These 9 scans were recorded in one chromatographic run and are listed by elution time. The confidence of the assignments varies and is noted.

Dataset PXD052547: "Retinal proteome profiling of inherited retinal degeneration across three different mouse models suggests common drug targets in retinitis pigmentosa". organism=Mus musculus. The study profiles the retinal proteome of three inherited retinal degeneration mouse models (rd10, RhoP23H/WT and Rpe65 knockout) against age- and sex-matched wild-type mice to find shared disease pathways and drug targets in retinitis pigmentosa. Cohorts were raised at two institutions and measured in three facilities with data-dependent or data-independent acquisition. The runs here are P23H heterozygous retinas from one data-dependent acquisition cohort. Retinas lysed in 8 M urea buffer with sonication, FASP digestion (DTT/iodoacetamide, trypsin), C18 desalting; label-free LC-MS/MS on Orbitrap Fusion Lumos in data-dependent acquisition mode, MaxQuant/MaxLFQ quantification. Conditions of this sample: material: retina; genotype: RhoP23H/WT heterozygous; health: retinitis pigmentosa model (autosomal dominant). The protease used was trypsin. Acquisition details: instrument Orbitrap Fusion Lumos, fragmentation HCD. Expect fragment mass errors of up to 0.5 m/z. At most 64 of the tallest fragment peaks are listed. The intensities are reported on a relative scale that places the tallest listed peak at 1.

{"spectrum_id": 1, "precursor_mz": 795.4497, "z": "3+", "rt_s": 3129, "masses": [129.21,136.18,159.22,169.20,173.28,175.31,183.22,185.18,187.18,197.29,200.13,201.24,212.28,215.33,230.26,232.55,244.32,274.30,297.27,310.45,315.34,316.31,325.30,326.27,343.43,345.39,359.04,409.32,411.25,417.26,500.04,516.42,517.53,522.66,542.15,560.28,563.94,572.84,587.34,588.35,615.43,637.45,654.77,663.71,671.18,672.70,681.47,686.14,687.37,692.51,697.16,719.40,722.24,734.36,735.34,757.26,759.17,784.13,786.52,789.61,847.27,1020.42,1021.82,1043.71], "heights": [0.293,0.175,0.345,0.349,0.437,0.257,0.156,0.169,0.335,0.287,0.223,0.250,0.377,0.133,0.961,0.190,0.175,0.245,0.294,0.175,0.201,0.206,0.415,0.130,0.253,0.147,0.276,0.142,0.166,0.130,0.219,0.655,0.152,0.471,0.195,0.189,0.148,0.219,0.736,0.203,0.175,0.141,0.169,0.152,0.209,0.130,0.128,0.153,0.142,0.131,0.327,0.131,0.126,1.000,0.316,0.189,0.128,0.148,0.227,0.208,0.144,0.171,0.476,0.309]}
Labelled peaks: 175.31 is y1 +R; 274.30 is y2 +V; 516.42 is y5 +GGQ; 587.34 is y6 +A; 734.36 is y7 +F; 1043.71 is y10 +PVI; 522.66 is y10^2+; 572.84 is y11^2+ +T; 681.47 is y19^3+; 129.21 is b2 +GA; 230.26 is b3 +T; 343.43 is b4 +I; 671.18 is b13^2+; 325.30 is b4-H2O; 315.34 is a4; 136.18 is immonium Y; 517.53 is y5 isotope; 588.35 is y6 isotope; 735.34 is y7 isotope
Peptide matches:
1. GATIPYRPKPASTPVIFAGGQVR selected as M+1, probability 80%
2. GATIPYR[Deamidated]PKPASTPVIFAGGQVR, probability 10%
The extra dalton could be deamidation or an isotope peak.
Precursor neutral mass: 2383.327 Da (M+1 peak)

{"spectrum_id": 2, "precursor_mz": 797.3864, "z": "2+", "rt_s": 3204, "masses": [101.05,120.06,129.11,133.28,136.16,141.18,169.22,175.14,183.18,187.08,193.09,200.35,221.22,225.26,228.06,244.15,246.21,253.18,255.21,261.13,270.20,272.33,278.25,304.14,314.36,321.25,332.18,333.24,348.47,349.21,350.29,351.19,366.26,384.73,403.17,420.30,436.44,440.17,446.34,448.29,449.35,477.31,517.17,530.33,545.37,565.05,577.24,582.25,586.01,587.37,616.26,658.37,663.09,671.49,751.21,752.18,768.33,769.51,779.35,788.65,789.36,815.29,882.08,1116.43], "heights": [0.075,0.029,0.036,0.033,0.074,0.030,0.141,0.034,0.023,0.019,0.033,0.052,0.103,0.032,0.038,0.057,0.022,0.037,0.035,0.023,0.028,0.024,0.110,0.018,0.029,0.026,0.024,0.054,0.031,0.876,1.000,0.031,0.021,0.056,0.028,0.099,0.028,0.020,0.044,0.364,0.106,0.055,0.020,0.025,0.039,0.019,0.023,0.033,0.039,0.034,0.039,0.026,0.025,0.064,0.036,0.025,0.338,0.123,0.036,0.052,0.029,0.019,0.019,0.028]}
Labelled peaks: 175.14 is y1 +R; 246.21 is y2 +A; 333.24 is y3 +S; 446.34 is y4 +L; 671.49 is y6 +PQ; 768.33 is y7 +P; 658.37 is y12^2+; 278.25 is b2 +YN; 349.21 is b3 +A; 477.31 is b4 +Q; 261.13 is b2-NH3; 332.18 is b3-NH3; 321.25 is a3; 120.06 is immonium F; 769.51 is y7 isotope
Peptide matches:
1. YNAQSFNPPQLSAR selected as M+1, probability 35%
2. YNAQ[Deamidated]SFNPPQLSAR, probability 35%
3. YNAQSFN[Deamidated]PPQLSAR, probability 10%
4. YN[Deamidated]AQSFNPPQLSAR, probability 5%
Precursor neutral mass: 1592.758 Da (M+1 peak)

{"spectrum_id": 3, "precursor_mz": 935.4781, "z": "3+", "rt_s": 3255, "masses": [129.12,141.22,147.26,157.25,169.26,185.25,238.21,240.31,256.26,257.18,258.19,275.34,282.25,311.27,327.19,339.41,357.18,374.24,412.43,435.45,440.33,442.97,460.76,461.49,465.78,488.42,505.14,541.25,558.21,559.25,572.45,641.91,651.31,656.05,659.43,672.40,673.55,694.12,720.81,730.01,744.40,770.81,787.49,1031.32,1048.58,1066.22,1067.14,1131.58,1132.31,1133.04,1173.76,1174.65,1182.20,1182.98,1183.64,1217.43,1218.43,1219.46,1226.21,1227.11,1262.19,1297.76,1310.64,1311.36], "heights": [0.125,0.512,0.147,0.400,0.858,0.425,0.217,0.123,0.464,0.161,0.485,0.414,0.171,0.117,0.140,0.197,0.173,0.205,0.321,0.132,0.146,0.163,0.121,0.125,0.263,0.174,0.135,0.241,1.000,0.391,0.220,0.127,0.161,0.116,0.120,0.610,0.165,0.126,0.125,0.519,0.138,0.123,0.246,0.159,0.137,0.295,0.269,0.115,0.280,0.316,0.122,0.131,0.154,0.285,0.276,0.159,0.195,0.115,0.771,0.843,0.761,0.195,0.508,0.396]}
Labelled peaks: 147.26 is y1 +K; 275.34 is y2 +Q; 374.24 is y3 +V; 461.49 is y4 +S; 558.21 is y5 +P; 787.49 is y7 +DN; 1048.58 is y9 +NF; 1218.43 is y11 +GI; 1031.32 is y19^2+; 1132.31 is y21^2+ +MA; 1182.98 is y22^2+ +T; 1226.21 is y23^2+ +S; 185.25 is b2 +LA; 282.25 is b3 +P; 440.33 is b5 +AS; 541.25 is b6 +T; 656.05 is b13^2+; 129.12 is y1-H2O; 357.18 is y3-NH3; 1173.76 is y22-H2O^2+; 157.25 is a2; 1183.64 is a12; 672.40 is y6 or b7; 1310.64 is b13 or y25^2+; 559.25 is y5 isotope; 1219.46 is y11 isotope
Peptide matches:
1. LAPASTMASQRPVSSTGINFDNPSVQK selected as M+1, probability 75%
2. LAPASTMASQ[Deamidated]RPVSSTGINFDNPSVQK, probability 10%
Precursor neutral mass: 2803.412 Da (M+1 peak)

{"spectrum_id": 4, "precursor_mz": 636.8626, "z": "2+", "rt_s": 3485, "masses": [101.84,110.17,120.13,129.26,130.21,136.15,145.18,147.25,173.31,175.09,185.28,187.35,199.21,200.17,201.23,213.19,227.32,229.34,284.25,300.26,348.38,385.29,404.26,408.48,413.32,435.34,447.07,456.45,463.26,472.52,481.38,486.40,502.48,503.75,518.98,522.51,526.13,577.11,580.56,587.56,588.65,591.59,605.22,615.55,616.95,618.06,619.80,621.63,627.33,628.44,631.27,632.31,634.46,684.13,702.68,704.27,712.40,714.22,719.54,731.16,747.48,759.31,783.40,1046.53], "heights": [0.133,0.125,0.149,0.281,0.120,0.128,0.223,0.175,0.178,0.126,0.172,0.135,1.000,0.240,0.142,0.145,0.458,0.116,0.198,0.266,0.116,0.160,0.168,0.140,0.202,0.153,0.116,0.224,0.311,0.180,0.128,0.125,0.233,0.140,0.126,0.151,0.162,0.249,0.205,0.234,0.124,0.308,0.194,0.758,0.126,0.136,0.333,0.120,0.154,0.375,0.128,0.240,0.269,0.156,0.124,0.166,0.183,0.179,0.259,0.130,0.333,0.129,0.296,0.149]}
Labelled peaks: 147.25 is y1 +K; 348.38 is y3 +NS; 463.26 is y4 +D; 634.46 is y5 +K[Carbamyl]; 747.48 is y6 +L; 1046.53 is y9 +GEL; 580.56 is y10^2+ +L; 227.32 is b2 +LL; 284.25 is b3 +G; 413.32 is b4 +E; 129.26 is y1-H2O; 199.21 is a2; 385.29 is a4
Peptide matches:
1. LLGELLK[Carbamyl]DNSK, probability 90%
Modifications: carbamylation on K7 | Calculated mass: 1271.7085 Da | Bond coverage: 9 of 10 | Precursor neutral mass: 1271.711 Da

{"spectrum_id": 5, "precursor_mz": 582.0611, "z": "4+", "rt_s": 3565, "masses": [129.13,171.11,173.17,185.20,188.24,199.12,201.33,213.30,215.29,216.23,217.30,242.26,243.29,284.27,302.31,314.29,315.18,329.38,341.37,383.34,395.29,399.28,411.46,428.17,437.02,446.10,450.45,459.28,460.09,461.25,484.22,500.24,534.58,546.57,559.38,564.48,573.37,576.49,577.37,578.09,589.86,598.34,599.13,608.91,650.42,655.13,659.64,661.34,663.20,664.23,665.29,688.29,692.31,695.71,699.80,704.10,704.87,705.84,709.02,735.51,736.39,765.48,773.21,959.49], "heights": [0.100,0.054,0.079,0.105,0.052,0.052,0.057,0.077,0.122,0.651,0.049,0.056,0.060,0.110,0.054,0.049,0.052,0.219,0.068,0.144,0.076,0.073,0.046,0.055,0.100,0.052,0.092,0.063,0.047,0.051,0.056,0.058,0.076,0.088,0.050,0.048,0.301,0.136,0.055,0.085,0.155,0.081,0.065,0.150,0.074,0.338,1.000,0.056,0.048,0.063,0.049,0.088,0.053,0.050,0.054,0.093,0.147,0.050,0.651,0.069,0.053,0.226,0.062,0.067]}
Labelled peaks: 484.22 is y4; 598.34 is y10^2+; 655.13 is y11^2+ +I; 437.02 is y11^3+; 704.87 is y12^2+ +V; 546.57 is y14^3+ +TQ; 446.10 is b4; 559.38 is b5 +L; 688.29 is b6 +E; 129.13 is y1-H2O; 185.20 is b2-H2O; 428.17 is b4-H2O
Peptide matches:
1. SDKDLETQVIQLNEQVHSLK selected as M+1, probability 85%
Modifications: none | Calculated mass: 2323.2020 Da | Bond coverage: 7 of 19 | Precursor neutral mass: 2324.215 Da (M+1 peak)

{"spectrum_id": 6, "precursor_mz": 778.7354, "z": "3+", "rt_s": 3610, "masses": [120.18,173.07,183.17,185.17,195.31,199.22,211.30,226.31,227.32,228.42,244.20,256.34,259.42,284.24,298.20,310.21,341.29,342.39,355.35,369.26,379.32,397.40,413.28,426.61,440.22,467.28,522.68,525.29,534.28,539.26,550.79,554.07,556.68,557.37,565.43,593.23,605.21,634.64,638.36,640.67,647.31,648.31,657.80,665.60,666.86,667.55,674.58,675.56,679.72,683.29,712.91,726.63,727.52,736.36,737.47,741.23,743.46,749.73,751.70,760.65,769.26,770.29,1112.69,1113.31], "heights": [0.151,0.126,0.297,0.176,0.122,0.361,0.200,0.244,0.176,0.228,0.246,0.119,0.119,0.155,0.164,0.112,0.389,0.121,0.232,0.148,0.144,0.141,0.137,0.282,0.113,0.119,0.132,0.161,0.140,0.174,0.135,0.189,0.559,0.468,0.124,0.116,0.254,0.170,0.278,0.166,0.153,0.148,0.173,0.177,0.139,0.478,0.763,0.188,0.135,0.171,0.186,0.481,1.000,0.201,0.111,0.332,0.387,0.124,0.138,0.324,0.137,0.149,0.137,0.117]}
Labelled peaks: 605.21 is y5; 736.36 is y6 +M; 1112.69 is y10; 556.68 is y10^2+; 726.63 is y13^2+ +PQD; 211.30 is b2 +LP; 298.20 is b3 +S; 397.40 is b4 +V; 199.22 is b4^2+; 539.26 is b6 +AA; 638.36 is b7 +V; 554.07 is b12^2+; 379.32 is b4-H2O; 183.17 is a2; 737.47 is y6 isotope
Peptide matches:
1. LPSVAAVGSVPQDPAAHMSITER selected as M+1, probability 85%
Modifications: none | Calculated mass: 2332.1845 Da | Bond coverage: 10 of 22 | Precursor neutral mass: 2333.184 Da (M+1 peak)

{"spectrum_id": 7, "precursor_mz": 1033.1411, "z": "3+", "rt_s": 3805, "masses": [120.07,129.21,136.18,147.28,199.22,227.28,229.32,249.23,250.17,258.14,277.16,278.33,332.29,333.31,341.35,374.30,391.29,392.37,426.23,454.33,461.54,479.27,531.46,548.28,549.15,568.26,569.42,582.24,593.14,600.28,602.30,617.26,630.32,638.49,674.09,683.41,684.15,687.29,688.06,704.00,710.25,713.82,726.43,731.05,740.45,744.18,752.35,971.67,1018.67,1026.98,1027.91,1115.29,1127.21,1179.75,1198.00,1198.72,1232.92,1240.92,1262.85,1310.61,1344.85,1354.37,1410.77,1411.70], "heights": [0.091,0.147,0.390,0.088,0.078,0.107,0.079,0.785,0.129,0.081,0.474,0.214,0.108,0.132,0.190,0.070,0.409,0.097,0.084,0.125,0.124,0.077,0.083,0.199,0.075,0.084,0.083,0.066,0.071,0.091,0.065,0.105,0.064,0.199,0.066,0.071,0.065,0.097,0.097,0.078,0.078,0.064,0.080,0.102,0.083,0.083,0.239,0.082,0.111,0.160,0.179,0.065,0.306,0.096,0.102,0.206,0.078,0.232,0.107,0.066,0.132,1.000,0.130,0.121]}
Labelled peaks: 147.28 is y1 +K; 333.31 is y3 +GE; 548.28 is y5 +SQ; 752.35 is y7 +GF; 1127.21 is y22^2+; 1240.92 is y24^2+ +NI; 1354.37 is y26^2+ +PE; 277.16 is b2 +LY; 391.29 is b3 +N; 617.26 is b5 +PE; 129.21 is y1-H2O; 258.14 is y2-H2O; 374.30 is b3-NH3; 600.28 is b5-NH3; 249.23 is a2; 120.07 is immonium F; 136.18 is immonium Y; 392.37 is b3 isotope; 549.15 is y5 isotope
Peptide matches:
1. LYNPENIYLSEHGGGAGNN[Deamidated]WASGFSQGEK, probability 25%
2. LYNPENIYLSEHGGGAGN[Deamidated]NWASGFSQGEK, probability 25%
3. LYNPENIYLSEHGGGAGNNWASGFSQGEK selected as M+1, probability 20%
4. LYNPEN[Deamidated]IYLSEHGGGAGNNWASGFSQGEK, probability 10%
Precursor neutral mass: 3096.401 Da

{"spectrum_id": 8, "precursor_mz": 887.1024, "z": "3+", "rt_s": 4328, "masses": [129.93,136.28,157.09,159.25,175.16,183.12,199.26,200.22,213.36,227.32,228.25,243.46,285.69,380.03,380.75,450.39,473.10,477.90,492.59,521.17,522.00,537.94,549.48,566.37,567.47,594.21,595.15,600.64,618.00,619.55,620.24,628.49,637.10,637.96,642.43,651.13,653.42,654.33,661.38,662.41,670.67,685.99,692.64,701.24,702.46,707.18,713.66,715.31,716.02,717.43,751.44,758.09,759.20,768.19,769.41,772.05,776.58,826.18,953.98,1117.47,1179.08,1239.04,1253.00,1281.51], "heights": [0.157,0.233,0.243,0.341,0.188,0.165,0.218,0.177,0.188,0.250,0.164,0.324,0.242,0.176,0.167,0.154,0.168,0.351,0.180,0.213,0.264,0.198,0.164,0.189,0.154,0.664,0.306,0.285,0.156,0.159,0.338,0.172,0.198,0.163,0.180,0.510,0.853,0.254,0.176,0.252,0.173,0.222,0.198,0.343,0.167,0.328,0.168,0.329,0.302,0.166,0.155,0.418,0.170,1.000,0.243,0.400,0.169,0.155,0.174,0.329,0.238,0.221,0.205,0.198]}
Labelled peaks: 175.16 is y1 +R; 768.19 is y6; 477.90 is y7^2+ +W; 1117.47 is y8 +Y; 620.24 is b6; 717.43 is b7 +P; 594.21 is b11^2+; 651.13 is b12^2+ +I; 715.31 is b13^2+ +E; 772.05 is b14^2+ +L; 157.09 is y1-H2O; 136.28 is immonium Y; 159.25 is immonium W
Peptide matches:
1. GIIQHAPNLENIELYWNSYNN[Deamidated]R, probability 45%
2. GIIQHAPNLENIELYWN[Deamidated]SYNNR, probability 40%
3. GIIQHAPNLENIELYWNSYN[Deamidated]NR, probability 10%
Positional isomers that this scan does not fully resolve.
Precursor neutral mass: 2658.285 Da

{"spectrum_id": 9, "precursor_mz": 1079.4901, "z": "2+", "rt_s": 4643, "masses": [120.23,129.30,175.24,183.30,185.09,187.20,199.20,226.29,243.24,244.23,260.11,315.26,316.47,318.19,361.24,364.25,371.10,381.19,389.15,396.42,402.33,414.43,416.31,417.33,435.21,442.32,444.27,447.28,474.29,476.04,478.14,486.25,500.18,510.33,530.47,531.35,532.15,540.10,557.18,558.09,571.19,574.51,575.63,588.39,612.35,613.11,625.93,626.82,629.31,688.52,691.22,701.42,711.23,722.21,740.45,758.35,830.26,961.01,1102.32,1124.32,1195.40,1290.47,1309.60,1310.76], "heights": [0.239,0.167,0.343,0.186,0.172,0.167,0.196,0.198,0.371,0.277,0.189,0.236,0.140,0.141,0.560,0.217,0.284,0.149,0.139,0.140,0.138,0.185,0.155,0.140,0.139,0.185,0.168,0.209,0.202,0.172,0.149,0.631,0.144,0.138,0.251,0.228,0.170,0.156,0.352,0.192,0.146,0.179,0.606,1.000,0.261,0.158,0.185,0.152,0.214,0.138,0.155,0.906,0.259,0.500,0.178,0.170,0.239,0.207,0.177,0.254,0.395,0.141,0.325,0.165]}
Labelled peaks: none made
Peptide matches: no reliable match
Precursor neutral mass: 2156.966 Da